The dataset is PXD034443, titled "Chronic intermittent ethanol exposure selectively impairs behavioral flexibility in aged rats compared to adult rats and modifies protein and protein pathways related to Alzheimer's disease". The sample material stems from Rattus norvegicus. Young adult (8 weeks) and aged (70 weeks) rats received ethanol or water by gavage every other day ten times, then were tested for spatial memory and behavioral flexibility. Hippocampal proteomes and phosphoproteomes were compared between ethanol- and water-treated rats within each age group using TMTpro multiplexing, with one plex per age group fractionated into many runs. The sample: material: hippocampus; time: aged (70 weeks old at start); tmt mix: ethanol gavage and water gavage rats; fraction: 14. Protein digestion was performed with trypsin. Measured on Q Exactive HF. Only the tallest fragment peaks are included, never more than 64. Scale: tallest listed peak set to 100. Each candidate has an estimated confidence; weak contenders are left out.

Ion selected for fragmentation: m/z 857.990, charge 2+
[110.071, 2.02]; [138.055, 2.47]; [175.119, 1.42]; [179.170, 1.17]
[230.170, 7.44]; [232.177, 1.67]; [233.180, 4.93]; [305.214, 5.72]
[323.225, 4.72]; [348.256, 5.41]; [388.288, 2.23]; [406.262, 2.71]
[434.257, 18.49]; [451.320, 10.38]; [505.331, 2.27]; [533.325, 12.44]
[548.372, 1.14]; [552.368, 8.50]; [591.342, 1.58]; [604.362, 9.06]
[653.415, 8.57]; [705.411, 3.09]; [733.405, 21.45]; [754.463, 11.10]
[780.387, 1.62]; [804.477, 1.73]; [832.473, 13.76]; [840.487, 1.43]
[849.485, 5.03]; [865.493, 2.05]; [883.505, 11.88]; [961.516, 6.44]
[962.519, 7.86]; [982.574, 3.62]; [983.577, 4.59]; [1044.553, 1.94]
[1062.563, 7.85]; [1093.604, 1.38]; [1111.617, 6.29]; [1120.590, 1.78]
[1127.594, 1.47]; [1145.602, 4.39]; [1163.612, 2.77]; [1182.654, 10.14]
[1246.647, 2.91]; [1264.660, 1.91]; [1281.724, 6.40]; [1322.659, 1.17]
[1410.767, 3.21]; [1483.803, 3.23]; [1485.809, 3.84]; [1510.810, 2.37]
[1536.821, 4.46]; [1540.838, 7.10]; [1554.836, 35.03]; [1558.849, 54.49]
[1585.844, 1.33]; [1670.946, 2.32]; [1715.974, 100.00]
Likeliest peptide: [+304.2071]-EVAEVETTTK[+304.2071] 99%
Modified residues: a TMTpro tag on the N-terminus and a TMTpro tag on K10 | Chemical formula: C62[13C]14H129N13[15N]4O26 | Intensity explained: 42% | Bond coverage: 9 of 9 | Protein match: Microtubule-associated protein 2 (Map2, P15146) | Residues: 1027-1036 | Species: Rattus norvegicus | Observed mass: 1713.965 Da | Peptide ends: one end was not made by the enzyme | Order taken from the database: none
Peak annotations: 451.320 = y(1) | 552.368 = y(2) | 653.415 = y(3) | 754.463 = y(4) | 883.505 = y(5) | 982.574 = y(6) | 1111.617 = y(7) | 1182.654 = y(8) | 1281.724 = y(9) | 434.257 = b(1) | 533.325 = b(2) | 604.362 = b(3) | 733.405 = b(4) | 832.473 = b(5) | 961.516 = b(6) | 1062.563 = b(7) | 1163.612 = b(8) | 1264.660 = b(9) | 865.493 = y(5)-H2O | 1093.604 = y(7)-H2O | 1044.553 = b(7)-H2O | 1145.602 = b(8)-H2O | 1246.647 = b(9)-H2O | 406.262 = a(1) | 505.331 = a(2) | 705.411 = a(4) | 804.477 = a(5) | 305.214 = intact tag